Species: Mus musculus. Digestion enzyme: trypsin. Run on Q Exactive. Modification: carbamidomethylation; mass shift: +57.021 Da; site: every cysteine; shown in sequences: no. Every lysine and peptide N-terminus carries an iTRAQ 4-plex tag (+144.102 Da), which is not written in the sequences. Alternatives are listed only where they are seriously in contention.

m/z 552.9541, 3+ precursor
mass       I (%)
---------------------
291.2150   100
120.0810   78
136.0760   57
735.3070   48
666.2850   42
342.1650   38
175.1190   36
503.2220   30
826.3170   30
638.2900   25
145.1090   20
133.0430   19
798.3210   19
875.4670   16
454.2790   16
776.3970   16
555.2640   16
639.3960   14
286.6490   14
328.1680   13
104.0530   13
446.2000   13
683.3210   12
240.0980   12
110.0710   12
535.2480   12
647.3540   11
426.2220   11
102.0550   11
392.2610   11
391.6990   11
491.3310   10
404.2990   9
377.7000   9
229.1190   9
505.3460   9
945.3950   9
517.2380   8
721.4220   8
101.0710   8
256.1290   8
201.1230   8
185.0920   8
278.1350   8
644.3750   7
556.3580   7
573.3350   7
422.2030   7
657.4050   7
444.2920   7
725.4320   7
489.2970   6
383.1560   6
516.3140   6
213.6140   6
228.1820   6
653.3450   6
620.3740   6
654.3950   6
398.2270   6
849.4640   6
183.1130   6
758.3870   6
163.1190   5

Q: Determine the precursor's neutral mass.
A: The value is 1655.840 Da, the product of (m/z − 1.00728) and 3.

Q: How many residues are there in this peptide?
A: It has 13 residues.

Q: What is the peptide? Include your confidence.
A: {"SGHEQVVEMLLDR": "99%"}

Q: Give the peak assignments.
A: 101.0710: immonium Q, 102.0550: immonium E, 104.0530: immonium M, 110.0710: immonium H, 145.1090: cleaved tag, 175.1190: y1, 213.6140: b3++, 278.1350: b4++, 342.1650: b5++, 391.6990: b6++, 398.2270: a3, 426.2220: b3, 516.3140: y4, 555.2640: b4, 647.3540: y5, 683.3210: b5, 758.3870: y6-H2O, 776.3970: y6, 875.4670: y7